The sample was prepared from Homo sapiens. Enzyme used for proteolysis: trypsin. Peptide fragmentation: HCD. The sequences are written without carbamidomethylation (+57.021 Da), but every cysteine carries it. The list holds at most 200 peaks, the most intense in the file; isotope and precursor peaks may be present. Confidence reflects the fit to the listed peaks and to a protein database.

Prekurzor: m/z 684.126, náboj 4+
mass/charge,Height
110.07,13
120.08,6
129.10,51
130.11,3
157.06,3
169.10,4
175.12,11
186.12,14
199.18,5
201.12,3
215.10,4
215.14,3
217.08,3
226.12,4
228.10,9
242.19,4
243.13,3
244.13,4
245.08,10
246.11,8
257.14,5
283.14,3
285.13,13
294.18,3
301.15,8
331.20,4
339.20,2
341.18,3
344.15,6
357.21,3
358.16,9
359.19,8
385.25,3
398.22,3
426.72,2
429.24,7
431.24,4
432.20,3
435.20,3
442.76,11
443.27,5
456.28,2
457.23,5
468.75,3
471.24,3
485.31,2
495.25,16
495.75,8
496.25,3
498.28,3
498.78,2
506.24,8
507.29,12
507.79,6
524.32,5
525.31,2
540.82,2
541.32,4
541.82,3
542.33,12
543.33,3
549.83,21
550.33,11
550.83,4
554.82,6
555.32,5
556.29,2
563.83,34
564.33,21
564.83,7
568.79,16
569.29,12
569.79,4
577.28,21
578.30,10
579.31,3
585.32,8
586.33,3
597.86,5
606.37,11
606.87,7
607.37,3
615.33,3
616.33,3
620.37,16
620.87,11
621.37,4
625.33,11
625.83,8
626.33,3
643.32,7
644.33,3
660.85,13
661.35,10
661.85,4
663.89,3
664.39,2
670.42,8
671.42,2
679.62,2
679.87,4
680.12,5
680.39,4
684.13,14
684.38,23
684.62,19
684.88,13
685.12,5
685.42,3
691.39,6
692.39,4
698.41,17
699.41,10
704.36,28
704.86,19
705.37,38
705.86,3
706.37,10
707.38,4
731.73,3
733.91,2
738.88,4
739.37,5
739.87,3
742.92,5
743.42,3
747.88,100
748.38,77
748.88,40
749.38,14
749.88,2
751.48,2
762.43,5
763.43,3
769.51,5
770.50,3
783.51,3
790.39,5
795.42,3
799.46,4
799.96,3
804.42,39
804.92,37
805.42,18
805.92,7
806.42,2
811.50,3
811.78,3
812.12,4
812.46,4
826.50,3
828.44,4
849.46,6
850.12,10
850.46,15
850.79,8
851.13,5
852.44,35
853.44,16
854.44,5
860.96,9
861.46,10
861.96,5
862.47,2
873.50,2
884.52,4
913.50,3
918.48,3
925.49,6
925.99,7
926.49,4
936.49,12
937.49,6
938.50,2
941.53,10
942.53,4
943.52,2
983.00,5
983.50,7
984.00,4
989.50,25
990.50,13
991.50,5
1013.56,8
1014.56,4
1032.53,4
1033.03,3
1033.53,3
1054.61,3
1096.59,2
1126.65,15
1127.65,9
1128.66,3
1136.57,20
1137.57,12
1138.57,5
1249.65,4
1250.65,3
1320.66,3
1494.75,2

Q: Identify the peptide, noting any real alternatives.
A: GKDKLKVDELISSAIFHFKAAMER 99%

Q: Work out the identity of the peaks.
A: 747.88 y13(2+); 748.38 y13(2+)+i; 748.88 y13(2+)+2i; 804.42 y14(2+); 705.37 y6; 804.92 y14(2+)+i; 852.44 y7; 563.83 b10(2+); 704.36 y12(2+); 989.50 y8; 684.38 precursor(4+)+i; 577.28 y5; 564.33 b10(2+)+i; 1136.57 y9; 684.62 precursor(4+)+2i; 704.86 y12(2+)+i; 805.42 y14(2+)+2i; 620.37 b11(2+); 495.25 y8(2+); 568.79 y9(2+); 853.44 y7+i; 1126.65 b10; 850.46 y22(3+)+i; 684.13 precursor(4+); 186.12 b2; 749.38 y13(2+)+3i; 684.88 precursor(4+)+3i; 990.50 y8+i; 285.13 int FH; 660.85 y11(2+); 110.07 imm(H); 1137.57 y9+i; 542.33 b5; 569.29 y9(2+)+i; 507.29 b9(2+); 442.76 b8(2+); 625.33 y10(2+); 175.12 y1; 620.87 b11(2+)+i; 661.35 y11(2+)+i; 245.08 int DE; 861.46 y15(2+)+i; 706.37 y6+i; 941.53 b17(2+); 850.12 y22(3+); 358.16 int DEL; 860.96 y15(2+); 1127.65 b10+i; 228.10 int SSA-H2O; 625.83 y10(2+)+i; 1013.56 b9; 506.24 y4; 670.42 b6; 850.79 y22(3+)+2i; 301.15 b3; 359.19 int ISSA; 495.75 y8(2+)+i; 246.11 int SSA; 429.24 b4; 925.99 y16(2+)+i; 983.50 y17(2+)+i; 564.83 b10(2+)+2i; 805.92 y14(2+)+3i; 120.08 imm(F); 344.15 int VDE; 507.79 b9(2+)+i; 554.82 b10-H2O(2+); 925.49 y16(2+); 524.32 b5-H2O; 851.13 y22(3+)+3i; 983.00 y17(2+); 443.27 b8(2+)+i; 555.32 b10-H2O(2+)+i; 457.23 int VDEL; 861.96 y15(2+)+2i; 680.12 precursor-NH3(4+)+i; 257.14 int FH-CO; 854.44 y7+2i; 742.92 b14(2+); 1138.57 y9+2i; 991.50 y8+2i; 739.37 y13-NH3(2+); 169.10 b2-NH3; 244.13 int KD; 707.38 y6+2i; 569.79 y9(2+)+2i; 679.87 precursor-NH3(4+); 1014.56 b9+i; 799.46 b15(2+); 984.00 y17(2+)+2i; 1032.53 y18(2+); 812.12 y21(3+)+i; 215.10 int VD; 738.88 y13-H2O(2+); 884.52 b8; 661.85 y11(2+)+2i; 926.49 y16(2+)+2i; 621.37 b11(2+)+2i; 242.19 int KL; 1249.65 y10; 811.78 y21(3+); 498.28 b9-H2O(2+); 626.33 y10(2+)+2i; 215.14 int EL-CO; 1033.03 y18(2+)+i; 743.42 b14(2+)+i; 663.89 b12(2+); 243.13 int EL; 543.33 b5+i; 217.08 int DE-CO; 283.14 b3-H2O; 471.24 int DELI; 1033.53 y18(2+)+2i; 398.22 int IFH; 435.20 y3; 385.25 b7(2+); 1250.65 y10+i; 1128.66 b10+2i; 795.42 y14-H2O(2+); 799.96 b15(2+)+i; 739.87 y13-NH3(2+)+i; 201.12 int IS; 357.21 int DKL; 862.47 y15(2+)+3i; 498.78 b9-H2O(2+)+i; 664.39 b12(2+)+i; 1096.59 y19(2+); 733.91 b14-H2O(2+); 1494.75 y13; 456.28 int LKVD; 671.42 b6+i; 426.72 y7(2+); 679.62 precursor-H2O(4+); 751.48 b7-H2O

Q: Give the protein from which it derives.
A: Interferon-induced protein with tetratricopeptide repeats 5 (IFIT5, Q13325), residues 310 to 333.

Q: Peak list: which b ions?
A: b2, b3, b4, b5, b6, b7, b8, b9, b10, b11, b12, b14, b15 and b17.

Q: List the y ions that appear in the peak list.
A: y1, y3, y4, y5, y6, y7, y8, y9, y10, y11, y12, y13, y14, y15, y16, y17, y18, y19, y21 and y22.